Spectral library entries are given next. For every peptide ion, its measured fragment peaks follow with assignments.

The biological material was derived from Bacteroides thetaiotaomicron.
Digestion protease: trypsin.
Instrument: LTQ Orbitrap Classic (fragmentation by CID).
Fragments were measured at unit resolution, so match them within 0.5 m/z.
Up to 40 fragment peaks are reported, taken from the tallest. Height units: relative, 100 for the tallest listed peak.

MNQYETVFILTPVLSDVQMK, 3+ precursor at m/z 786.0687
{406.28, 8} y3
{472.22, 7}
{505.36, 6} y4
{508.95, 23} y9²⁺
{559.41, 8} y10²⁺
{563.88, 11} b9²⁺
{620.39, 52} y5 or b10²⁺
{662.00, 7} b11-H2O²⁺
{666.29, 5} b5
{670.98, 71} b11²⁺
{707.37, 21} y6
{736.97, 6} y13-H2O²⁺
{768.98, 9} b13²⁺
{774.55, 20}
{810.46, 12}
{820.51, 8} y7
{825.39, 16} b14²⁺
{866.29, 15} b7
{869.02, 12} b15²⁺
{889.44, 8}
{890.08, 100}
{890.91, 26}
{901.60, 7}
{913.58, 5}
{914.25, 7}
{976.12, 9} b17²⁺
{983.24, 12} y17-H2O²⁺
{1013.34, 13} b8
{1016.56, 75} y9
{1017.71, 15} y9 13C
{1040.12, 5} b18²⁺
{1047.33, 11} y18-H2O²⁺
{1105.71, 15} b19²⁺
{1117.62, 18} y10
{1126.54, 20} b9
{1127.57, 5} b9 13C
{1239.53, 29} b10
{1240.57, 6} b10 13C
{1322.48, 5}
{1340.49, 15} b11
Match probability: 99%